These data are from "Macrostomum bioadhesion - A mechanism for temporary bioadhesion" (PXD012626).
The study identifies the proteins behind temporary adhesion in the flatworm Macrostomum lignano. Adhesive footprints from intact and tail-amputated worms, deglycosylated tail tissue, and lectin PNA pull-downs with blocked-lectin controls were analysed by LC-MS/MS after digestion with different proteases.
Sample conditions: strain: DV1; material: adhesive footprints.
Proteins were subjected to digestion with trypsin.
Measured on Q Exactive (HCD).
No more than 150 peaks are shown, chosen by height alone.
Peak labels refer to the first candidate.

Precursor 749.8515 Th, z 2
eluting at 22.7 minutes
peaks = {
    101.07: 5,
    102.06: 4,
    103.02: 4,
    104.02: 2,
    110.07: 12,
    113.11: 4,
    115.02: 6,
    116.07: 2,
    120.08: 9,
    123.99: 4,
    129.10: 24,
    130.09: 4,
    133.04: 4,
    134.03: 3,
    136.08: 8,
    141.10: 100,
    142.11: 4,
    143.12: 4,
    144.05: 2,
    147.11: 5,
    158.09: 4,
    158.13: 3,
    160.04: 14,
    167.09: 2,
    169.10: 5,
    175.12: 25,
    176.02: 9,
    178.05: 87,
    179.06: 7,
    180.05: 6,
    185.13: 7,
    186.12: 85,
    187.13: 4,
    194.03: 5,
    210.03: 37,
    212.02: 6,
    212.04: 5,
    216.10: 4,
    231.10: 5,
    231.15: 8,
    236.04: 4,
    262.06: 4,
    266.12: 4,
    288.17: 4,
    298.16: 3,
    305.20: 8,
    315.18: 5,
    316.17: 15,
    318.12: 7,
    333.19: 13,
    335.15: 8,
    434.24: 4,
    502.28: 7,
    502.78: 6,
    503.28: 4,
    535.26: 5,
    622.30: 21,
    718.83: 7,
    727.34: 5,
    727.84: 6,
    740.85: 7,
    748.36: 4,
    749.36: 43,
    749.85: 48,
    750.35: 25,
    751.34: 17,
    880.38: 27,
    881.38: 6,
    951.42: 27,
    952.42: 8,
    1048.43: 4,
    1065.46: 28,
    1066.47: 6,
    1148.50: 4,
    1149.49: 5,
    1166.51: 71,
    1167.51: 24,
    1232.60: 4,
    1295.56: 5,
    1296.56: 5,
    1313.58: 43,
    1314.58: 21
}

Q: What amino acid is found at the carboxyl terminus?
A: R (arginine).

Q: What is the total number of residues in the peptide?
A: Residue count: 12.

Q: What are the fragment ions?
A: 175.12 (y1) | 335.15 (y2) | 535.26 (y4) | 622.30 (y5) | 880.38 (y7) | 951.42 (y8) | 1065.46 (y9) | 1166.51 (y10) | 1313.58 (y11) | 186.12 (b1) | 333.19 (b2) | 434.24 (b3) | 158.09 (y1-17) | 318.12 (y2-17) | 1048.43 (y9-17) | 1148.50 (y10-18) | 1149.49 (y10-17) | 1295.56 (y11-18) | 1296.56 (y11-17) | 315.18 (b2-18) | 316.17 (b2-17) | 158.13 (a1) | 305.20 (a2) | 740.85 (parent-18^2) | 749.85 (parent^2) | 216.10 (internal TN) | 102.06 (immonium E) | 120.08 (immonium F) | 133.04 (immonium C(cam)) | 187.13 (b1 13C) | 750.35 (parent^2 13C) | 881.38 (y7 13C) | 952.42 (y8 13C) | 1066.47 (y9 13C) | 1167.51 (y10 13C) | 1314.58 (y11 13C)

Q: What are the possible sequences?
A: (cam)-KFTNAEESSIC(cam)R
Estimated confidence: 0.85
Other candidates: none

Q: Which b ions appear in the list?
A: b1, b2 and b3.